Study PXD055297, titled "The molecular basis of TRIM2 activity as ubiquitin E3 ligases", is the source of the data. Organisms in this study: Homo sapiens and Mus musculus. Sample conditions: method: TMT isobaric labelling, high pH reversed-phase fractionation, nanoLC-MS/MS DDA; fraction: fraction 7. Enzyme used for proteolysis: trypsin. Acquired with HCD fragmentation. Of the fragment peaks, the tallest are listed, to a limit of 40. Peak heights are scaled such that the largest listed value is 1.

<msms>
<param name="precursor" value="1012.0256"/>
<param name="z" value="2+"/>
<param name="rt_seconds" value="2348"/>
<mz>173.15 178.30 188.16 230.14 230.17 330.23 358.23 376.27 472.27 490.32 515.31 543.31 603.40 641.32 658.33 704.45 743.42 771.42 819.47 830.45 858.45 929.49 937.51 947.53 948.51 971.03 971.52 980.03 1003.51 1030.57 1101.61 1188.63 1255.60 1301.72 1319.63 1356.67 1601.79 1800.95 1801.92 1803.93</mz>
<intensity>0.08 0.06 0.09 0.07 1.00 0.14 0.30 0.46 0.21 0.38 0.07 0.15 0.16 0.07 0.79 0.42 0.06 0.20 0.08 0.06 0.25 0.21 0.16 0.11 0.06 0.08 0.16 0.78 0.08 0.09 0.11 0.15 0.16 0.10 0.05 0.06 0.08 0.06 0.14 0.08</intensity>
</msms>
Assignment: [TMT6plex]-QNADISAM[Oxidation]QDTINK[TMT6plex] [high, 99%]
Modifications: a TMT 6/10/11-plex tag on the N-terminus, oxidation on M8 and a TMT 6/10/11-plex tag on K14; Calculated monoisotopic mass: 2022.0457 Da; Backbone bonds with an ion: 13 of 13; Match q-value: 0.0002; Precursor neutral mass: 2022.037 Da
What each peak is: 376.27 (y1) | 490.32 (y2) | 603.40 (y3) | 704.45 (y4) | 819.47 (y5) | 947.53 (y6) | 358.23 (b1) | 472.27 (b2) | 543.31 (b3) | 658.33 (b4) | 771.42 (b5) | 858.45 (b6) | 929.49 (b7) | 1030.57 (y7-CH4SO) | 1101.61 (y8-CH4SO) | 1301.72 (y10-CH4SO) | 1255.60 (b10-CH4SO) | 330.23 (a1) | 515.31 (a3) | 743.42 (a5) | 830.45 (a6) | 980.03 (precursor-CH4SO++) | 1003.51 (precursor-NH3++) | 230.17 (tag ion)